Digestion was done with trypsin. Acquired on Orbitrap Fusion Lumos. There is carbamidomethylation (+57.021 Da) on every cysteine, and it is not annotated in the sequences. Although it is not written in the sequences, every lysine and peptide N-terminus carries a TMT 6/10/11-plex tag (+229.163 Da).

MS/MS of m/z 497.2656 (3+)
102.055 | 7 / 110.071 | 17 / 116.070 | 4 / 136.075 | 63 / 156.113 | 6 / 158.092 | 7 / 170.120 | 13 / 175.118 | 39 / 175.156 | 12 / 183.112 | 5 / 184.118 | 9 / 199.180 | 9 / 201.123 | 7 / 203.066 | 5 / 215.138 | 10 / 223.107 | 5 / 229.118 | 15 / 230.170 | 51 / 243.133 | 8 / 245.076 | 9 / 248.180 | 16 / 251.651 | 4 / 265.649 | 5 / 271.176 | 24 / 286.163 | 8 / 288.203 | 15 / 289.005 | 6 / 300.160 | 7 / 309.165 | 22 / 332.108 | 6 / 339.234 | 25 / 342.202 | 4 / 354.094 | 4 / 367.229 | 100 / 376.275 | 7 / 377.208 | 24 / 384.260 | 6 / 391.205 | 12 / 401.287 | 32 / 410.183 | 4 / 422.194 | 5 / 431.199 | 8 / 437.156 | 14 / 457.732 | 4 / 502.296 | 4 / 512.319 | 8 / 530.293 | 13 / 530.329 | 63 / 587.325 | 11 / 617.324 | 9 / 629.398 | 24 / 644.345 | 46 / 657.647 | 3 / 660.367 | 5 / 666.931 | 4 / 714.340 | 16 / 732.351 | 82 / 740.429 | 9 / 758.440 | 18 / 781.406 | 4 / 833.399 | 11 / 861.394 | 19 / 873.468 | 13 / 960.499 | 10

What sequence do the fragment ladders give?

The precursor, m/z 497.2656 with charge state 3+, has neutral mass 1488.775 Da.

Here is the y series, read from the C-terminus and starting from water plus a proton (19.018):
y1 175.118: +156.100 = R
y2 288.203: +113.085 = L/I
y3 401.287: +113.084 = L/I
y4 530.329: +129.042 = E
y5 629.398: +99.069 = V
y6 758.440: +129.042 = E
y7 873.468: +115.028 = D
y8 960.499: +87.031 = S
How far from the last y ion to MH+? 529.28 = a gap that could be H + Y, or N + W, after taking off the terminal +229.16

The b series is read from the N-terminus and starts from a proton (1.007):
b1 367.229: +366.222 = H with the terminal +229.16
b2 530.293: +163.064 = Y
b3 617.324: +87.031 = S
b4 732.351: +115.027 = D
b5 861.394: +129.043 = E

The matched peptide reads HYSDEVEIIR and has a calculated mass of 1488.778 Da. The ladders do not distinguish L from I.

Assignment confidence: almost certain, 99%
Peaks accounted for: 175.118: y(1) | 288.203: y(2) | 401.287: y(3) | 530.329: y(4) | 629.398: y(5) | 758.440: y(6) | 873.468: y(7) | 960.499: y(8) | 367.229: b(1) | 184.118: b(1)++ | 530.293: b(2) | 265.649: b(2)++ | 617.324: b(3) | 309.165: b(3)++ | 732.351: b(4) | 861.394: b(5) | 431.199: b(5)++ | 158.092: y(1)-NH3 | 271.176: y(2)-NH3 | 384.260: y(3)-NH3 | 512.319: y(4)-H2O | 740.429: y(6)-H2O | 300.160: b(3)-H2O++ | 714.340: b(4)-H2O | 422.194: b(5)-H2O++ | 339.234: a(1) | 502.296: a(2) | 833.399: a(5) | 201.123: int. EV-CO | 203.066: int. SD | 215.138: int. EI-CO | 229.118: int. EV | 243.133: int. EI | 245.076: int. DE | 332.108: int. SDE | 342.202: int. VEI | 102.055: imm. E | 110.071: imm. H | 136.075: imm. Y | 230.170: whole tag